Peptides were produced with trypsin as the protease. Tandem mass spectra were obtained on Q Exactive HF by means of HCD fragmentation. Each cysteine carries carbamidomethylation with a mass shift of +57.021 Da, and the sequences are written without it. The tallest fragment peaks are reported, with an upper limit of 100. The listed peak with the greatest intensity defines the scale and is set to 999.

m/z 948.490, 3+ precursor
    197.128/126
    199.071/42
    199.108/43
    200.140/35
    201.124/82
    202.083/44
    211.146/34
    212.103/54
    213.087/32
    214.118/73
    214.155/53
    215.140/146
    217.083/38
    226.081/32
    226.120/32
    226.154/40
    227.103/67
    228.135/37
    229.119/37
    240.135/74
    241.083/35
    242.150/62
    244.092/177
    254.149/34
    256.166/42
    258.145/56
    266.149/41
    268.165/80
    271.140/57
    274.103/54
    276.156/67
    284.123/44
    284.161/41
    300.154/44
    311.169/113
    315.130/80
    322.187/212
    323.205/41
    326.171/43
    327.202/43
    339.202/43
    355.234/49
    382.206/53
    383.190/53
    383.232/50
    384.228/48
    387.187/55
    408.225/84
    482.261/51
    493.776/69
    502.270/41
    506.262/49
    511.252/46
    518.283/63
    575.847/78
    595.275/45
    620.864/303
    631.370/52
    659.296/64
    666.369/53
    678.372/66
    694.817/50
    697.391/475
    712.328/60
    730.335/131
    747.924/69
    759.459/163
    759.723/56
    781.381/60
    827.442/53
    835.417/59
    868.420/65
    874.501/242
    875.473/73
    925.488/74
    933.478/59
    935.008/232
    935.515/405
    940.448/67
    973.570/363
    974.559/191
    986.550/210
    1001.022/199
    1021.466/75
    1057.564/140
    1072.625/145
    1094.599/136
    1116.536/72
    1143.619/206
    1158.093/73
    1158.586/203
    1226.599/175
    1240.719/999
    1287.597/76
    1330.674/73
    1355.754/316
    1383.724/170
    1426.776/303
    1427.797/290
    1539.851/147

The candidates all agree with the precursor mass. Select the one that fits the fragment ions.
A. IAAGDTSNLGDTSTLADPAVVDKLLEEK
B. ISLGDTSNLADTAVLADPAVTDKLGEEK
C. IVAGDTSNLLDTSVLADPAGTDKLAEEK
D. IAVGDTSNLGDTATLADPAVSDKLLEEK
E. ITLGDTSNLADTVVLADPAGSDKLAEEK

A: IAAGDTSNLGDTSTLADPAVVDKLLEEK. Matches among the b and y ions: 19 for A, 2 for B, 3 for C, 5 for D and 3 for E.

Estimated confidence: almost certain, 99%
Peak identities:
| m/z | ion |
|---|---|
| 244.092 | AGD internal |
| 256.166 | b3 |
| 258.145 | y2-H2O |
| 268.165 | PAV internal |
| 274.103 | GDT internal |
| 276.156 | y2 |
| 284.123 | ADP internal |
| 300.154 | LAD internal |
| 315.130 | AAGD internal |
| 383.190 | DPAV internal |
| 387.187 | y3-H2O |
| 482.261 | PAVVD internal |
| 511.252 | b6-H2O |
| 518.283 | y4 |
| 620.864 | y11(2+) |
| 631.370 | y5 |
| 678.372 | y12(2+) |
| 712.328 | b8-H2O |
| 730.335 | b8 |
| 759.459 | y6 |
| 874.501 | y7 |
| 973.570 | y8 |
| 1001.022 | y19(2+) |
| 1057.564 | y20(2+) |
| 1072.625 | y9 |
| 1116.536 | b12 |
| 1158.093 | y22(2+) |
| 1240.719 | y11 |
| 1355.754 | y12 |
| 1426.776 | y13 |
| 1539.851 | y14 |